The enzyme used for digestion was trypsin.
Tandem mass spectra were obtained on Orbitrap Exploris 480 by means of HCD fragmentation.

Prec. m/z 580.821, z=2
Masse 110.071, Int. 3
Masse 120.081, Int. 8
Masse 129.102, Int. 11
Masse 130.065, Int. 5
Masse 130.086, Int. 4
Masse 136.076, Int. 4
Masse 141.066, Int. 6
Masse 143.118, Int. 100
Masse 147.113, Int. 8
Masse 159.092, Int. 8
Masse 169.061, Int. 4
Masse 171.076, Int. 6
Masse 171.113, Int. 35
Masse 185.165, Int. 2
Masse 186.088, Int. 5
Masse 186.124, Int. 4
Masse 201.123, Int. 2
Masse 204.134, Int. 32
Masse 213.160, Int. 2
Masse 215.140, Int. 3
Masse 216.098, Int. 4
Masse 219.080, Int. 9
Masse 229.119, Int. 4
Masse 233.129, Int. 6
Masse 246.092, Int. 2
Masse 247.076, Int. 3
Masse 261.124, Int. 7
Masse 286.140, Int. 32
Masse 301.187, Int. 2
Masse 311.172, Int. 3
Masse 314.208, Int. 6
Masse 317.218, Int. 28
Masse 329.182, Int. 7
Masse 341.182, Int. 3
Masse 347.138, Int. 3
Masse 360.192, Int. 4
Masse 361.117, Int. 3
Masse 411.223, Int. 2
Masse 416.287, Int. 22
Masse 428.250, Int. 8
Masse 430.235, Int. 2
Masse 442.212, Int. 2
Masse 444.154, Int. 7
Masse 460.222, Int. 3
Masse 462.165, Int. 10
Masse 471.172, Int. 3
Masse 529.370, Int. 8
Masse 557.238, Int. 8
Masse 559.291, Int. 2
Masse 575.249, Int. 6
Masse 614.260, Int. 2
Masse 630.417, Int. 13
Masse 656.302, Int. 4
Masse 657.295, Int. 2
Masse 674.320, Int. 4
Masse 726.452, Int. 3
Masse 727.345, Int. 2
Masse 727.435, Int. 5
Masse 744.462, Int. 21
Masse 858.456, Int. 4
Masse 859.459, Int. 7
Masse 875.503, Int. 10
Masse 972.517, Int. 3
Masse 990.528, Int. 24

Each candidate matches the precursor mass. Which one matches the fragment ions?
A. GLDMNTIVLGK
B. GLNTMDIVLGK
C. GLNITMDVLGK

A (GLDMNTIVLGK). Totals of matched b and y ions: 11 for A, 7 for B and 6 for C.

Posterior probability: 0.99
Fragment matches: y1-H2O = 129.10 | y1-NH3 = 130.09 | a2 = 143.12 | y1 = 147.11 | b2 = 171.11 | IV-CO internal = 185.17 | y2-H2O = 186.12 | LD-CO internal = 201.12 | y2 = 204.13 | IV internal = 213.16 | TI internal = 215.14 | NT internal = 216.10 | DM-CO internal = 219.08 | LD internal = 229.12 | MN internal = 246.09 | DM internal = 247.08 | b3 = 286.14 | NTI-H2O internal = 311.17 | TIV internal = 314.21 | y3 = 317.22 | NTI internal = 329.18 | MNT internal = 347.14 | DMN internal = 361.12 | y4 = 416.29 | NTIV internal = 428.25 | MNTI internal = 460.22 | DMNT internal = 462.17 | y5 = 529.37 | b6-H2O = 614.26 | y6 = 630.42 | y7-H2O = 726.45 | b7-H2O = 727.35 | y7-NH3 = 727.44 | y7 = 744.46 | y8 = 875.50 | y9-H2O = 972.52 | y9 = 990.53